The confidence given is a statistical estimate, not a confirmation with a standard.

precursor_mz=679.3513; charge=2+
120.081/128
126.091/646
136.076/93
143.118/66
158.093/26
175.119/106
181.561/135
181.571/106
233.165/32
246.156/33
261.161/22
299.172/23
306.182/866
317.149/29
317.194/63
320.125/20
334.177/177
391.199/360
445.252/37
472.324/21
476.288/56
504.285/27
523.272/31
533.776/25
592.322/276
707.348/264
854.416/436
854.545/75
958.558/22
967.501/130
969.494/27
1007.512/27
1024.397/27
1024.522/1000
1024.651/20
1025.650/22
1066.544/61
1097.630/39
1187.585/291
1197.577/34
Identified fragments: 120.081 (imm F) | 126.091 (imm K(ac)-NH3) | 136.076 (imm Y) | 143.118 (a1) | 158.093 (y1-NH3) | 175.119 (y1) | 233.165 (internal-LF-CO) | 246.156 (y2) | 261.161 (internal-LF) | 306.182 (a2) | 317.149 (b2-NH3) | 317.194 (y3) | 334.177 (b2) | 391.199 (b3) | 445.252 (y4) | 476.288 (a4) | 504.285 (b4) | 592.322 (y5) | 707.348 (y6) | 854.416 (y7) | 967.501 (y8) | 1024.522 (y9) | 1187.585 (y10)
Rank 1: K[+42.0106]YGLFDFQAAR (0.99)
Calculated mass: 1356.6826 Da; Precursor error: +4.0 ppm; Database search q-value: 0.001; From protein: Leucine--tRNA ligase, cytoplasmic (CDC60, P26637); Cleavage: one end was not made by the enzyme; Residues whose order the peaks leave open: none

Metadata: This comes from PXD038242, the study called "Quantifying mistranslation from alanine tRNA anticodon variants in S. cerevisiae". The biological material was derived from Saccharomyces cerevisiae. Sample details: material: cells; medium: medium lacking leucine and uracil. The sample was digested using trypsin. Spectra from Orbitrap Eclipse, fragmentation method HCD.